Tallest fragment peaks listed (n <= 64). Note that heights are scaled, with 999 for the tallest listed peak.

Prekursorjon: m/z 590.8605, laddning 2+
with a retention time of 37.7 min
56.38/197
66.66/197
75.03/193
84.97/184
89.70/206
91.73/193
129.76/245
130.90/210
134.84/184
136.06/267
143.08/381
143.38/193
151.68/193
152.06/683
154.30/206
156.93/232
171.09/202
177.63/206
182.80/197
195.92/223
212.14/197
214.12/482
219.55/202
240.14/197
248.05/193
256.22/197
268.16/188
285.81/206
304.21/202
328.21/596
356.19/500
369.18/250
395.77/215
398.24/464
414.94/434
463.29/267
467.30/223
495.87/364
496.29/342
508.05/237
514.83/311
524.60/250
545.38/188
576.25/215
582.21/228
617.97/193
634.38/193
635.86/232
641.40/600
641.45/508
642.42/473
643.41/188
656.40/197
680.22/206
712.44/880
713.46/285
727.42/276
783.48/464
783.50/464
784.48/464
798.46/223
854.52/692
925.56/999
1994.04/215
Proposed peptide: AAIAAAAPAVARK - 99%
Modifications: none
Precursor error: -2.0 ppm
Share of listed intensity explained: 30%
Neutral mass: 1179.706 Da
Annotated peaks: 925.56 -> y10; 712.44 -> y7; 854.52 -> y9; 641.40 -> y6; 214.12 -> internal AAA; 398.24 -> b5; 783.48 -> y8; 784.48 -> y8 isotope; 143.08 -> b2; 240.14 -> internal AAP; 268.16 -> internal PAV

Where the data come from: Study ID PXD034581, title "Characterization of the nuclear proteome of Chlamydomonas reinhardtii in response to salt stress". Origin (species): Chlamydomonas reinhardtii. Nuclei isolated and nuclear proteins extracted (CelLytic PN kit); DTT reduction, iodoacetamide alkylation, trypsin digestion, C18 STAGE-tip desalting; nanoLC (Acquity, BEH130 C18, 85 min gradient) with CaptiveSpray on a Q-TOF maXis 3G, LC-MS/MS. The sample: strain: CC-503 cw92 mt+; material: cells; extract: nuclear proteins; medium: TAP medium; time: 24 h. Peptides were generated by digestion with trypsin. MS used: maXis.